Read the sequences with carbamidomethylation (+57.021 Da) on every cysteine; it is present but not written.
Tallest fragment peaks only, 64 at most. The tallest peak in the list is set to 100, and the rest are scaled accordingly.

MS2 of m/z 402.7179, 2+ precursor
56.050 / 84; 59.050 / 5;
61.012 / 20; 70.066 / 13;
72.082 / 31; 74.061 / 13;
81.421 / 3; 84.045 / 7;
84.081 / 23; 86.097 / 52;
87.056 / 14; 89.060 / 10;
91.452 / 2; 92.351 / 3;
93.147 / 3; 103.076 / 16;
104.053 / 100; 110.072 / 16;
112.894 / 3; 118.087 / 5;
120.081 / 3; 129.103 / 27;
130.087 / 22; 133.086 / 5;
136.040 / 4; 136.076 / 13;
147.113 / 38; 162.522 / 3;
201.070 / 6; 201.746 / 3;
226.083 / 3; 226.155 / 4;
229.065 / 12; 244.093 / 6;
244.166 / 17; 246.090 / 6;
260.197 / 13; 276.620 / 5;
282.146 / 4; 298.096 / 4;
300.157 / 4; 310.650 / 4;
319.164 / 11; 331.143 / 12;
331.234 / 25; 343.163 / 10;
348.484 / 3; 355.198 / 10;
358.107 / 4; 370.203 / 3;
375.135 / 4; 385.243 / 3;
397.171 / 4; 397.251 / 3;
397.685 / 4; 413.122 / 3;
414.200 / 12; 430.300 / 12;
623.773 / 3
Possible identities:
#1 MNEVALK 90%
Modified residues: none | Monoisotopic mass: 803.4211 Da | Precursor error: +0.2 ppm | Explained intensity: 57% | Bond coverage: 5 of 6 | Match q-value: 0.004 | From protein: 2,3,4,5-tetrahydropyridine-2,6-dicarboxylate N-succinyltransferase (dapD, O25343) | Location: 194-200 | Taxon: Helicobacter pylori | Neutral mass: 803.421 Da | Stretches of unproven order: M1-N2
Ions assigned:
56.050 / 84 <unknown>; 59.050 / 5 <unknown>;
61.012 / 20 <unknown>; 70.066 / 13 <unknown>;
72.082 / 31 <Imm-V>; 74.061 / 13 <unknown>;
81.421 / 3 <unknown>; 84.045 / 7 <Imm-E-H2O>;
84.081 / 23 <Imm-K-NH3>; 86.097 / 52 <Imm-L/I>;
87.056 / 14 <Imm-N>; 89.060 / 10 <unknown>;
91.452 / 2 <unknown>; 92.351 / 3 <unknown>;
93.147 / 3 <unknown>; 103.076 / 16 <unknown>;
104.053 / 100 <Imm-M>; 110.072 / 16 <unknown>;
112.894 / 3 <unknown>; 118.087 / 5 <unknown>;
120.081 / 3 <unknown>; 129.103 / 27 <y1-H2O>;
130.087 / 22 <y1-NH3>; 133.086 / 5 <unknown>;
136.040 / 4 <unknown>; 136.076 / 13 <unknown>;
147.113 / 38 <y1>; 162.522 / 3 <unknown>;
201.070 / 6 <unknown>; 201.746 / 3 <unknown>;
226.083 / 3 <int. NE-H2O>; 226.155 / 4 <unknown>;
229.065 / 12 <b2-NH3>; 244.093 / 6 <int. NE>;
244.166 / 17 <unknown>; 246.090 / 6 <b2>;
260.197 / 13 <y2>; 276.620 / 5 <unknown>;
282.146 / 4 <int. EVA-H2O>; 298.096 / 4 <unknown>;
300.157 / 4 <int. EVA>; 310.650 / 4 <unknown>;
319.164 / 11 <unknown>; 331.143 / 12 <unknown>;
331.234 / 25 <y3>; 343.163 / 10 <int. NEV>;
348.484 / 3 <unknown>; 355.198 / 10 <unknown>;
358.107 / 4 <b3-NH3>; 370.203 / 3 <unknown>;
375.135 / 4 <b3>; 385.243 / 3 <unknown>;
397.171 / 4 <unknown>; 397.251 / 3 <unknown>;
397.685 / 4 <unknown>; 413.122 / 3 <unknown>;
414.200 / 12 <int. NEVA>; 430.300 / 12 <y4>;
623.773 / 3 <unknown>

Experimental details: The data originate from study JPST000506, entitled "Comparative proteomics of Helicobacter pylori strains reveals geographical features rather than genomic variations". The sample: organism: Helicobacter pylori. Digest: trypsin.